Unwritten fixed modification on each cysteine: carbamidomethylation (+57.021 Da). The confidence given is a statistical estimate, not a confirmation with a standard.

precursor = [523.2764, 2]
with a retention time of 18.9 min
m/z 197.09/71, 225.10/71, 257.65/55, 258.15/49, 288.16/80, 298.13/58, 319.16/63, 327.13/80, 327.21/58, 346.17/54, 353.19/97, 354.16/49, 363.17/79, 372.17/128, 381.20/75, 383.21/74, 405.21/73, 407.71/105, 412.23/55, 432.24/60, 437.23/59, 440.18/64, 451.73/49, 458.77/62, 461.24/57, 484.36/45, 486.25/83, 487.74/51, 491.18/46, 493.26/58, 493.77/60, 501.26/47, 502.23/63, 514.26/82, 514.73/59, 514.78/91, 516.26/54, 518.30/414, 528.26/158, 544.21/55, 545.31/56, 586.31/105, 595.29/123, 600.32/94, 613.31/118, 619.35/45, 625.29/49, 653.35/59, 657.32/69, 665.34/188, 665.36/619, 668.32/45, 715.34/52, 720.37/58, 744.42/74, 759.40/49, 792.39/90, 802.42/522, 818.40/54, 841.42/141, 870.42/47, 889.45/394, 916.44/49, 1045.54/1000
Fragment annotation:
* 405.21 = y3
* 518.30 = y4
* 665.36 = y5
* 802.42 = y6
* 889.45 = y7
* 528.26 = b5
* 486.25 = y8-NH3^2
* 1045.54 = p
* 354.16 = int(SHF-H2O)
* 372.17 = int(SHF)
Top hit: GVSHFITER
Posterior probability: 0.99
Formula: C46H72N14O14
Calculated mass: 1044.5352 Da
Explained intensity: 48%
Cleavages seen: 5 of 8
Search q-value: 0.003
Protein: Succinate dehydrogenase hydrophobic membrane anchor subunit (CCNA_03643, A0A0H3CDM8)
Neutral mass: 1044.538 Da
Cleavage: one end was not made by the enzyme

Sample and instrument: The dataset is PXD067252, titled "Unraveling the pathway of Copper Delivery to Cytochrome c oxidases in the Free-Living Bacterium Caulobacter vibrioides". The sample derives from Caulobacter vibrioides NA1000. Cleavage enzyme: trypsin. Spectra from timsTOF Pro.